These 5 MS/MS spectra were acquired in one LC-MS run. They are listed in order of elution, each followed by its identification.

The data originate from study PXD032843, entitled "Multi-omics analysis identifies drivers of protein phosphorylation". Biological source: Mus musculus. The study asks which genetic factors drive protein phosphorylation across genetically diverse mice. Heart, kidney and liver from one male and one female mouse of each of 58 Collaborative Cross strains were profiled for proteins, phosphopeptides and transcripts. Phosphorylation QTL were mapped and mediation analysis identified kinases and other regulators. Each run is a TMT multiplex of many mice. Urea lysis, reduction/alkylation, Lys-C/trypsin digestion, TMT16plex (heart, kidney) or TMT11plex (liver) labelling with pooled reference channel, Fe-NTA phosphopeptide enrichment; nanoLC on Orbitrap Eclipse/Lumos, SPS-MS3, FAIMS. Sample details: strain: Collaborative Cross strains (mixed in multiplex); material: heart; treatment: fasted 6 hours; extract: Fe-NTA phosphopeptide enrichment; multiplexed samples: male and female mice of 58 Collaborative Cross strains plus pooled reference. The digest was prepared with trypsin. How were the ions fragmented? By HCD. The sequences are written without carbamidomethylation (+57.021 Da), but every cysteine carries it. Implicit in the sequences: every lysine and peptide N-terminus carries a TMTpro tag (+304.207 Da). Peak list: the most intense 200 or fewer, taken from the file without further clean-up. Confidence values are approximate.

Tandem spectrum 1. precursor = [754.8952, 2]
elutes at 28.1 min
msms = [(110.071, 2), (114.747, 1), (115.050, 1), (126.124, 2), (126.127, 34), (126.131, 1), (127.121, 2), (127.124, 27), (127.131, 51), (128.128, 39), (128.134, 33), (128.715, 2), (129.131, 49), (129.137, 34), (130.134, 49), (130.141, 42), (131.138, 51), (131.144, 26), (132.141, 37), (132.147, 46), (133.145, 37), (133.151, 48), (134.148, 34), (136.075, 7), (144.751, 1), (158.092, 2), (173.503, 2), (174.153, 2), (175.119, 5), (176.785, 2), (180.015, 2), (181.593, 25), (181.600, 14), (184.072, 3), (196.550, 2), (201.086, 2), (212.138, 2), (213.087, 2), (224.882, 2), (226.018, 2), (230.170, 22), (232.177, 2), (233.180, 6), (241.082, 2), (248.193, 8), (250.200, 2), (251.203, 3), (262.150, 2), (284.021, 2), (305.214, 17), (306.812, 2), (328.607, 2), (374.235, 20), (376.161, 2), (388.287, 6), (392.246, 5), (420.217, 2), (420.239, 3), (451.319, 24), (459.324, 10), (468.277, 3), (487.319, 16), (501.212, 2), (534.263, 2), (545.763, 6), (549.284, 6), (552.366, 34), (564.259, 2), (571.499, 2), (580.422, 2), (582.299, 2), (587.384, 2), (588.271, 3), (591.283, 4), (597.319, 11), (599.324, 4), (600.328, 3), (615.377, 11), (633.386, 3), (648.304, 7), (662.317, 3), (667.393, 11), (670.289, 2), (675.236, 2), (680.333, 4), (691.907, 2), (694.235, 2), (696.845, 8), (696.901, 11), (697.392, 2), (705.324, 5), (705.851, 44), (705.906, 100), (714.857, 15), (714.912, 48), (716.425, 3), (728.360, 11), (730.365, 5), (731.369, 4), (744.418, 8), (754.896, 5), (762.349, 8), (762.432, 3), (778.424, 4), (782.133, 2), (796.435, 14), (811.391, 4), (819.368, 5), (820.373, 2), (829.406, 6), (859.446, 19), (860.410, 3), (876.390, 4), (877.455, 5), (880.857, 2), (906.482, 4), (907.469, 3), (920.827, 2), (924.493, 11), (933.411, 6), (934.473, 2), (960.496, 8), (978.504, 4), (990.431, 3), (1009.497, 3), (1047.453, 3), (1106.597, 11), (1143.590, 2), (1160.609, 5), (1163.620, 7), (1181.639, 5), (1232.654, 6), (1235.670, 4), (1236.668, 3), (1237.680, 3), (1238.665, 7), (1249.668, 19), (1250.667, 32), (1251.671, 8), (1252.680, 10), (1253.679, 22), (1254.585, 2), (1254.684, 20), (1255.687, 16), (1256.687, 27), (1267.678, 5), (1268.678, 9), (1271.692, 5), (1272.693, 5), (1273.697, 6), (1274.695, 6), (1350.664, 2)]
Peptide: S(+79.97)IQEDTK, firm, 99%
Chemical formula: C49[13C]14H108N11[15N]4O24P; Protein match: EH domain-binding protein 1 (Ehbp1, Q69ZW3); Species: Mus musculus; Observed mass: 1507.776 Da
Fragment ions: {"126.124": "reporter ion", "126.127": "reporter ion", "126.131": "reporter ion", "127.121": "reporter ion", "127.124": "reporter ion", "127.131": "reporter ion", "128.128": "reporter ion", "128.134": "reporter ion", "129.131": "reporter ion", "129.137": "reporter ion", "130.134": "reporter ion", "130.141": "reporter ion", "131.138": "reporter ion", "131.144": "reporter ion", "132.141": "reporter ion", "132.147": "reporter ion", "133.145": "reporter ion", "133.151": "reporter ion", "134.148": "reporter ion", "305.214": "cleaved tag", "451.319": "y1", "487.319": "b2-H3PO4", "552.366": "y2", "615.377": "b3-H3PO4", "667.393": "y3", "705.906": "parent-H3PO4++", "744.418": "b4-H3PO4", "754.896": "parent++", "778.424": "y4-H2O", "796.435": "y4", "859.446": "b5-H3PO4", "906.482": "y5-H2O", "907.469": "y5-NH3", "924.493": "y5", "960.496": "b6-H3PO4"}

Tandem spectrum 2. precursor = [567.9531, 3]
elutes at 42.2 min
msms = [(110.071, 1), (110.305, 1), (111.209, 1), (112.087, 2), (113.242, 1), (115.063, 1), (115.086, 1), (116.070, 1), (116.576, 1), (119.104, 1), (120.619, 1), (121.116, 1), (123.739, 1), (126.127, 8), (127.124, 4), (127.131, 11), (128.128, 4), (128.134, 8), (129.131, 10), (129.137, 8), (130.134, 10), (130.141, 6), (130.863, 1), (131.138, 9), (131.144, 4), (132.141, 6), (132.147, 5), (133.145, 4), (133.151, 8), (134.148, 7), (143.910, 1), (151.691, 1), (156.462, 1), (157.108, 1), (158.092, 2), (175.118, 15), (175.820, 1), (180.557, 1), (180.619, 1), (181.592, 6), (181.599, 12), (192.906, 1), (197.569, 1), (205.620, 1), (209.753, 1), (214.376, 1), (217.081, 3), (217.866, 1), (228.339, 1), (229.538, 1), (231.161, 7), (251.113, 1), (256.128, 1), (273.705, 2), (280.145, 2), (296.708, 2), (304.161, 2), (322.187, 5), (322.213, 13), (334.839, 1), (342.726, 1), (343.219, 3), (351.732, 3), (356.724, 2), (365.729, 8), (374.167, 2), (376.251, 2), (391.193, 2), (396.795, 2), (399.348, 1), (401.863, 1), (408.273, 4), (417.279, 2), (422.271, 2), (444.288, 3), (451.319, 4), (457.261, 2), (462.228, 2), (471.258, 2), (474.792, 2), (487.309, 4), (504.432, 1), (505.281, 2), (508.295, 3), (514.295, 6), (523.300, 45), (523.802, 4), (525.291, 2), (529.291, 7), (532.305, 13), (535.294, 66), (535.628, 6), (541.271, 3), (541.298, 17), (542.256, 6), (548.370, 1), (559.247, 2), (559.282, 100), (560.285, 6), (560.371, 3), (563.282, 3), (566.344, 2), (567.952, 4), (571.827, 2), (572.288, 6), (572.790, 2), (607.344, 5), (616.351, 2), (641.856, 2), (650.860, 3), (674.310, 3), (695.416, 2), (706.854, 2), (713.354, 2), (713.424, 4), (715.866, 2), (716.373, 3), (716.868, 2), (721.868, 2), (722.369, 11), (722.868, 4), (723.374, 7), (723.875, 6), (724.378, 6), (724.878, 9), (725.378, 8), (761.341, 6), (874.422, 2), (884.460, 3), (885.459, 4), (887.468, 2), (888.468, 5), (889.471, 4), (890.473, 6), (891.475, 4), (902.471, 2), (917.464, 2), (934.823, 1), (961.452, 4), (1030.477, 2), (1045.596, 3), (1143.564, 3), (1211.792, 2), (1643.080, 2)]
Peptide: RLS(+79.97)SLSDPASER, firm, 99%
Chemical formula: C61[13C]7H118N19[15N]2O27P; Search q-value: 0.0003; Observed mass: 1700.837 Da
Fragment ions: {"112.087": "imm. R-NH3", "126.127": "reporter ion", "127.124": "reporter ion", "127.131": "reporter ion", "128.128": "reporter ion", "128.134": "reporter ion", "129.131": "reporter ion", "129.137": "reporter ion", "130.134": "reporter ion", "130.141": "reporter ion", "131.138": "reporter ion", "131.144": "reporter ion", "132.141": "reporter ion", "132.147": "reporter ion", "133.145": "reporter ion", "133.151": "reporter ion", "134.148": "reporter ion", "157.108": "y1-H2O", "158.092": "y1-NH3", "175.118": "y1", "217.081": "int SE", "231.161": "b1++", "256.128": "int PAS", "280.145": "y5++", "304.161": "y2", "322.213": "b3-H3PO4++", "365.729": "b4-H3PO4++", "374.167": "y3-NH3", "391.193": "y3", "422.271": "b5-H3PO4++", "462.228": "y4", "471.258": "b5++", "523.300": "b7-H3PO4++", "523.802": "b7-H3PO4++ M+1", "535.294": "parent-H3PO4+++", "535.628": "parent-H3PO4+++ M+1", "541.271": "y5-H2O", "542.256": "y5-NH3", "559.282": "y5", "560.285": "y5 M+1", "563.282": "b7-H2O++", "567.952": "parent+++", "571.827": "b8-H3PO4++", "572.288": "b7++", "572.790": "b7++ M+1", "607.344": "b9-H3PO4++", "650.860": "b10-H3PO4++", "674.310": "y6", "761.341": "y7", "874.422": "y8", "961.452": "y9", "1030.477": "y10-H3PO4", "1045.596": "b7-H3PO4", "1143.564": "b7"}

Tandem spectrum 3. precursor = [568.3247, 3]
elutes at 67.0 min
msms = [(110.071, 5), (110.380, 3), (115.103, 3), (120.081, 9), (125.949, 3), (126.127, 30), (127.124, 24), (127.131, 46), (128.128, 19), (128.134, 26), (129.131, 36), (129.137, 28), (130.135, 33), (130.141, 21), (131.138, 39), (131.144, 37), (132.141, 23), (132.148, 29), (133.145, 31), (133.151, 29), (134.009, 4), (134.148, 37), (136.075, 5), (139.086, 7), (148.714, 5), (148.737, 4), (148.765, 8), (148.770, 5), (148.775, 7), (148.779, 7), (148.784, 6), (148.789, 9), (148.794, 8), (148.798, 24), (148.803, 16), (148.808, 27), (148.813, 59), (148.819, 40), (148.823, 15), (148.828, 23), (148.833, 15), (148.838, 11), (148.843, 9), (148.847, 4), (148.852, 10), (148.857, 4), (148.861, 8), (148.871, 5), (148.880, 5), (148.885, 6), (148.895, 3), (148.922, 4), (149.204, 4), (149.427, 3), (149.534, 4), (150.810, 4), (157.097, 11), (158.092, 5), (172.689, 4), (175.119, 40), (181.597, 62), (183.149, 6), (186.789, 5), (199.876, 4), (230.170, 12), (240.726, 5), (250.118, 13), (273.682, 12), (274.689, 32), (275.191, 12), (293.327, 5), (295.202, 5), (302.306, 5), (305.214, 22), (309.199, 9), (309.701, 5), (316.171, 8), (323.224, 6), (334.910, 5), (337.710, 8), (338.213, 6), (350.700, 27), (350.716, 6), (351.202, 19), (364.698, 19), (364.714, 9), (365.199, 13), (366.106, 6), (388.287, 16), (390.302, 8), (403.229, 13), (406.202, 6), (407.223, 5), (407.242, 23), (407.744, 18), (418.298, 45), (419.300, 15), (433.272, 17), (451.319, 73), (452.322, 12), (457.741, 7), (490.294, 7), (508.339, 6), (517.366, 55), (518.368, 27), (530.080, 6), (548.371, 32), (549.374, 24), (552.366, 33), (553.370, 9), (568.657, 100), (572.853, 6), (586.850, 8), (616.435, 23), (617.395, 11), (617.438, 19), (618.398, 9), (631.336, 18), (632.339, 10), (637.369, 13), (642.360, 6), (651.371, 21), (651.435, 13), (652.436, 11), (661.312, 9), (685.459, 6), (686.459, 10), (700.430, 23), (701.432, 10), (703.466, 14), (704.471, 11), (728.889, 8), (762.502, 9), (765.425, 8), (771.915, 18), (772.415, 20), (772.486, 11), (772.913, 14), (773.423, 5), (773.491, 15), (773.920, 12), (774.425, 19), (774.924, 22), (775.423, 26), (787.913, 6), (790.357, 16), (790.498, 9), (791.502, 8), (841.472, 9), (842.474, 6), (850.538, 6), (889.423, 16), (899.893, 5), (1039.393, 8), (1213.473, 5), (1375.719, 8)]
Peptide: LVVSSPTS(+79.97)PK, firm, 98%
Chemical formula: C61[13C]14H130N13[15N]4O24P; Protein match: Pleckstrin homology domain-containing family M member 1 (Plekhm1, Q7TSI1); Species: Mus musculus; Observed mass: 1701.952 Da
Fragment ions: {"126.127": "reporter ion", "127.124": "reporter ion", "127.131": "reporter ion", "128.128": "reporter ion", "128.134": "reporter ion", "129.131": "reporter ion", "129.137": "reporter ion", "130.135": "reporter ion", "130.141": "reporter ion", "131.138": "reporter ion", "131.144": "reporter ion", "132.141": "reporter ion", "132.148": "reporter ion", "133.145": "reporter ion", "133.151": "reporter ion", "134.148": "reporter ion", "274.689": "y2++", "275.191": "y2++ M+1", "305.214": "cleaved tag", "309.199": "y3-H3PO4++", "309.701": "y3-H3PO4++ M+1", "366.106": "int PTS(+79.97)", "390.302": "a1", "418.298": "b1", "419.300": "b1 M+1", "451.319": "y1", "452.322": "y1 M+1", "517.366": "b2", "518.368": "b2 M+1", "548.371": "y2", "549.374": "y2 M+1", "616.435": "b3", "617.395": "y3-H3PO4", "618.398": "y3-H3PO4 M+1", "685.459": "b4-H2O", "703.466": "b4", "704.471": "b4 M+1", "762.502": "a5", "772.486": "b5-H2O", "790.498": "b5", "791.502": "b5 M+1"}

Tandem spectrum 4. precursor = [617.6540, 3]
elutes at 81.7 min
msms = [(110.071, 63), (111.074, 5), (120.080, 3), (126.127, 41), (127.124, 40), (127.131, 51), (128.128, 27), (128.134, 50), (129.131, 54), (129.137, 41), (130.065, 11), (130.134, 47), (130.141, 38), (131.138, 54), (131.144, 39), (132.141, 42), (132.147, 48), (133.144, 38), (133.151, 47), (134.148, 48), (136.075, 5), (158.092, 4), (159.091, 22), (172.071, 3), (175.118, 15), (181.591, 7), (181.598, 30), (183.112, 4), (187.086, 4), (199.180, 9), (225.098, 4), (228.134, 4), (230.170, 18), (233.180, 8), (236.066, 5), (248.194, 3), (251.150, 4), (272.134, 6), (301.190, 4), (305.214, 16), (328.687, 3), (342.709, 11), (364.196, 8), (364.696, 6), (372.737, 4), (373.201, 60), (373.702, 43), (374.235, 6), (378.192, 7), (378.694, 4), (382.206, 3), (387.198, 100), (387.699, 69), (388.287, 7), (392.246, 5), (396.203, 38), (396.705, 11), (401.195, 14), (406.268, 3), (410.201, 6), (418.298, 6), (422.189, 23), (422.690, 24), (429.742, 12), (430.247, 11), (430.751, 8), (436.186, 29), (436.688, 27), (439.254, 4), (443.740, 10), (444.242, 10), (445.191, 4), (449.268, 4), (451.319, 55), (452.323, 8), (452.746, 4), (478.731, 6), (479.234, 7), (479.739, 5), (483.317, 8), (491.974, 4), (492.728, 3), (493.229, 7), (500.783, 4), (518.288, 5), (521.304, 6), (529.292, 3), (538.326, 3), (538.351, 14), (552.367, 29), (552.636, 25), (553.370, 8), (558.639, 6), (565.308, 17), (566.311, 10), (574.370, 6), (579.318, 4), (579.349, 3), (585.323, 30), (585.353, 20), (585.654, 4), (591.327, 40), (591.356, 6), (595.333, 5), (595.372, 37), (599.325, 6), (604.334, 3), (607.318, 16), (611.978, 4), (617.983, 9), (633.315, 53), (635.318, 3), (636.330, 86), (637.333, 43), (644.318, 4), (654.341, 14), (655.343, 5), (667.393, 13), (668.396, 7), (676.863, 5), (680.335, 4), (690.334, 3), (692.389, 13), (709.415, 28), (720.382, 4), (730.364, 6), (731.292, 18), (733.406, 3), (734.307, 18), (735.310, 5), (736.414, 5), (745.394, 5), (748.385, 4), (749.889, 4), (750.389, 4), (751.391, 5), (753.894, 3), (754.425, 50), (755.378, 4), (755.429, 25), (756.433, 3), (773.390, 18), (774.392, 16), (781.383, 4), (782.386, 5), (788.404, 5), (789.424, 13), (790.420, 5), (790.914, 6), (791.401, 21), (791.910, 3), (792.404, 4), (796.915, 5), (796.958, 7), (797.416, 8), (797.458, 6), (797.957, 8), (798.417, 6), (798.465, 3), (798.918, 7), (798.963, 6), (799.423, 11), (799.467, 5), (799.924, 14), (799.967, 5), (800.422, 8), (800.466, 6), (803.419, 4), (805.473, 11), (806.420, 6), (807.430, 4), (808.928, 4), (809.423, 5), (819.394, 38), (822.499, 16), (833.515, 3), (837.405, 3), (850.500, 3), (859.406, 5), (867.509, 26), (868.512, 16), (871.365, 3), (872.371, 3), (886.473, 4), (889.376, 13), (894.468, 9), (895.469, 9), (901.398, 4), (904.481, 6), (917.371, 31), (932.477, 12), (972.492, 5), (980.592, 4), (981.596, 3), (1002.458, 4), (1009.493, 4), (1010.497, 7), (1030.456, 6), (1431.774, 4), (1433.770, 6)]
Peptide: S(+79.97)FDHLISDTK, firm, 99%
Chemical formula: C67[13C]14H130N15[15N]4O27P; Protein match: Neurofibromin (Nf1, Q04690); Species: Mus musculus; Observed mass: 1849.940 Da
Fragment ions: {"110.071": "imm. H", "111.074": "imm. H M+1", "120.080": "imm. F", "126.127": "reporter ion", "127.124": "reporter ion", "127.131": "reporter ion", "128.128": "reporter ion", "128.134": "reporter ion", "129.131": "reporter ion", "129.137": "reporter ion", "130.134": "reporter ion", "130.141": "reporter ion", "131.138": "reporter ion", "131.144": "reporter ion", "132.141": "reporter ion", "132.147": "reporter ion", "133.144": "reporter ion", "133.151": "reporter ion", "134.148": "reporter ion", "305.214": "cleaved tag", "387.198": "b4-H3PO4++", "387.699": "b4-H3PO4++ M+1", "436.186": "b4++", "436.688": "b4++ M+1", "443.740": "b5-H3PO4++", "444.242": "b5-H3PO4++ M+1", "451.319": "y1", "452.323": "y1 M+1", "492.728": "b5++", "521.304": "b2-H3PO4", "552.367": "y2", "553.370": "y2 M+1", "611.978": "parent-NH3+++", "636.330": "b3-H3PO4", "637.333": "b3-H3PO4 M+1", "667.393": "y3", "668.396": "y3 M+1", "734.307": "b3", "735.310": "b3 M+1", "736.414": "y4-H2O", "754.425": "y4", "755.429": "y4 M+1", "756.433": "y4 M+2", "773.390": "b4-H3PO4", "774.392": "b4-H3PO4 M+1", "867.509": "y5", "868.512": "y5 M+1", "871.365": "b4", "872.371": "b4 M+1", "886.473": "b5-H3PO4", "980.592": "y6", "981.596": "y6 M+1"}

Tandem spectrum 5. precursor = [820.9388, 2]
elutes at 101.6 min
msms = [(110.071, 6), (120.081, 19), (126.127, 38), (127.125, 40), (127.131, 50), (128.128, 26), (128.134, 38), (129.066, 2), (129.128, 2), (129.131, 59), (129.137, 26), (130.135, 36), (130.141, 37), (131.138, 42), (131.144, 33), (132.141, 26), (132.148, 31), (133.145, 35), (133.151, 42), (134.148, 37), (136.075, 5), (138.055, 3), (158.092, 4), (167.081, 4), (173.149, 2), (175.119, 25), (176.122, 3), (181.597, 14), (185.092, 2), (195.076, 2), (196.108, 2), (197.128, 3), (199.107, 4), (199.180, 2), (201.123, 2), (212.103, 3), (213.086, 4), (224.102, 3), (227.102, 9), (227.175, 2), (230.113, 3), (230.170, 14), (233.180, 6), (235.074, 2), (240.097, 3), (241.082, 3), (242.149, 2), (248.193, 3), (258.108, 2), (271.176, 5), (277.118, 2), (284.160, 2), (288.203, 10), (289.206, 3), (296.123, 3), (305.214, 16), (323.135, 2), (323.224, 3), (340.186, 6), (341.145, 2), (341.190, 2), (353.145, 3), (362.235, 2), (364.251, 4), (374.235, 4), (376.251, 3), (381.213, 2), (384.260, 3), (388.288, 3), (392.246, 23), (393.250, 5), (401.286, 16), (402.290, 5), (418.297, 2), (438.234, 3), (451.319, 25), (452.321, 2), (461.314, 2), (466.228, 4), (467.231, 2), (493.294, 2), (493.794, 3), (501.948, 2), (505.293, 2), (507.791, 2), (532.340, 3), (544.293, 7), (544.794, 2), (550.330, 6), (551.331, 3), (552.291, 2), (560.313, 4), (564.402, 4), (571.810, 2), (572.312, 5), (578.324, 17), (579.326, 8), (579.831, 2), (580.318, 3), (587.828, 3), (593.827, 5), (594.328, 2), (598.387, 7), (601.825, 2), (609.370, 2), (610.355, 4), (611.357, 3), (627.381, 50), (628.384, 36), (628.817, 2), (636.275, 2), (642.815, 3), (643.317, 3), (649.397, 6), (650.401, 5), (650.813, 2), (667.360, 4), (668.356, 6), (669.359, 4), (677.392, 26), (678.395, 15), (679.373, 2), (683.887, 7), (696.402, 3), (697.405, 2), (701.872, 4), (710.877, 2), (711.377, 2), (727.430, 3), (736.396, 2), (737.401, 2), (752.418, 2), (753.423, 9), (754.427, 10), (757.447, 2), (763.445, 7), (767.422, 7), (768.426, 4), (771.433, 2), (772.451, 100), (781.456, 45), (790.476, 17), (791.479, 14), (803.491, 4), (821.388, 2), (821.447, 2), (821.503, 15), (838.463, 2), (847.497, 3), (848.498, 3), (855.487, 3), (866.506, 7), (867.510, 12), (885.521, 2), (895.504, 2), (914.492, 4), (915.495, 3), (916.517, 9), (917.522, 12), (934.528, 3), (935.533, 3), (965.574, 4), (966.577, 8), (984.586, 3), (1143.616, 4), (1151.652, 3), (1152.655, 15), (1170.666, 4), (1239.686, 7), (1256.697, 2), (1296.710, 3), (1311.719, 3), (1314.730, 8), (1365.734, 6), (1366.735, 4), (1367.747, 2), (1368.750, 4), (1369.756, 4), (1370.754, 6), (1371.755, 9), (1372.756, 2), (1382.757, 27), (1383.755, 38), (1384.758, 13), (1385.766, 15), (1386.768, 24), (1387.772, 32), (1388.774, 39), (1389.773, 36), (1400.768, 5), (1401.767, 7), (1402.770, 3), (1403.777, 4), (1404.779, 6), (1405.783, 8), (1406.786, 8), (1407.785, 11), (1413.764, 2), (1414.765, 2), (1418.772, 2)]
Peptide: SWVIGS(+79.97)PEILR, firm, 99%
Chemical formula: C66[13C]7H119N16[15N]2O22P; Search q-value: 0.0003; Protein match: Microtubule-associated serine/threonine-protein kinase 2 (Mast2, Q60592); Species: Mus musculus; Observed mass: 1639.863 Da
Fragment ions: {"126.127": "reporter ion", "127.125": "reporter ion", "127.131": "reporter ion", "128.128": "reporter ion", "128.134": "reporter ion", "129.128": "reporter ion", "129.131": "reporter ion", "129.137": "reporter ion", "130.135": "reporter ion", "130.141": "reporter ion", "131.138": "reporter ion", "131.144": "reporter ion", "132.141": "reporter ion", "132.148": "reporter ion", "133.145": "reporter ion", "133.151": "reporter ion", "134.148": "reporter ion", "158.092": "y1-NH3", "175.119": "y1", "176.122": "y1 M+1", "271.176": "y2-NH3", "288.203": "y2", "289.206": "y2 M+1", "305.214": "cleaved tag", "340.186": "int PEI", "341.190": "int PEI M+1", "364.251": "a1", "384.260": "y3-NH3", "392.246": "b1", "393.250": "b1 M+1", "401.286": "y3", "402.290": "y3 M+1", "550.330": "a2", "551.331": "a2 M+1", "560.313": "b2-H2O", "578.324": "b2", "579.326": "b2 M+1", "609.370": "y5-H2O", "610.355": "y5-NH3", "611.357": "y5-NH3 M+1", "627.381": "y5", "628.384": "y5 M+1", "649.397": "a3", "650.401": "a3 M+1", "677.392": "b3", "678.395": "b3 M+1", "696.402": "y6-H3PO4", "697.405": "y6-H3PO4 M+1", "753.423": "y7-H3PO4", "790.476": "b4", "791.479": "b4 M+1", "847.497": "b5", "866.506": "y8-H3PO4", "916.517": "b6-H3PO4", "965.574": "y9-H3PO4", "1151.652": "y10-H3PO4"}